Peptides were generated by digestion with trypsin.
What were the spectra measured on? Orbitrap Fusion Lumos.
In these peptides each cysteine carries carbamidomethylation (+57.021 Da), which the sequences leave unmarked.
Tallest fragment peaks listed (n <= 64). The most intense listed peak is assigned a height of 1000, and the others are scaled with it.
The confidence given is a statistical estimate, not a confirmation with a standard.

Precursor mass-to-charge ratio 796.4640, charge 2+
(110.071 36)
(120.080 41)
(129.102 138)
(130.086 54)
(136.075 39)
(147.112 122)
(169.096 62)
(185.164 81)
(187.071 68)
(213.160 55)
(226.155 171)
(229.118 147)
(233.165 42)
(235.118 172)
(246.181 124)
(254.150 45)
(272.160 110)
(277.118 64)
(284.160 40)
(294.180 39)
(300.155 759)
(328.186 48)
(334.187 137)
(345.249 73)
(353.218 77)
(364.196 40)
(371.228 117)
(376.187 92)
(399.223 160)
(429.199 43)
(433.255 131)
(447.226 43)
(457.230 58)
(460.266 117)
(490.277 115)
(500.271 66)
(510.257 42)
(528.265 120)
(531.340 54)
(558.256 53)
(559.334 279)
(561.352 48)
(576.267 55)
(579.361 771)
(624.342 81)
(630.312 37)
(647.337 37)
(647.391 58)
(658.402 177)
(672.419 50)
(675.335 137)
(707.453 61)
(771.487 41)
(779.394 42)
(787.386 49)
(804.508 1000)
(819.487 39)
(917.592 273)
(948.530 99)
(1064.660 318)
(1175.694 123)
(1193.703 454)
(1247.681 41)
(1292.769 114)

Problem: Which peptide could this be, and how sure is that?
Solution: ADLVEFLPKPHVVK - very strong, 99%

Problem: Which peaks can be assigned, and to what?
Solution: immonium H (110.07), immonium F (120.08), y1-H2O (129.10), y1-NH3 (130.09), y1 (147.11), int(LV-CO) (185.16), b2 (187.07), int(LV) (213.16), int(PK) (226.16), int(DL) (229.12), int(PH) (235.12), y2 (246.18), a3 (272.16), int(EF) (277.12), b3 (300.16), int(DLV) (328.19), int(PHV) (334.19), y3 (345.25), a4 (371.23), int(VEF) (376.19), b4 (399.22), int(PHVV) (433.26), int(DLVE) (457.23), int(PKPH) (460.27), a5 (500.27), b5-H2O (510.26), b5 (528.27), int(PKPHV) (559.33), y5 (579.36), b11(2+) (624.34), a6 (647.34), int(PKPHVV) (658.40), b6 (675.34), y6 (707.45), y7 (804.51), y8 (917.59), y9 (1064.66), y10-H2O (1175.69), y10 (1193.70), b11 (1247.68), y11 (1292.77)

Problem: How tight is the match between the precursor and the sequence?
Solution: The deviation from the calculated m/z of 796.4640 is +0.1 ppm.

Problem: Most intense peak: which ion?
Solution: At m/z 804.508 the ion is y7, which denotes the last 7 residues (PKPHVVK), charge 1+.

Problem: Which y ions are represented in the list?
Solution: y1, y2, y3, y5, y6, y7, y8, y9, y10 and y11.

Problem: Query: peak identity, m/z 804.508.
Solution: Ion y7 is the peak at m/z 804.508: the last 7 residues (PKPHVVK), charge 1+.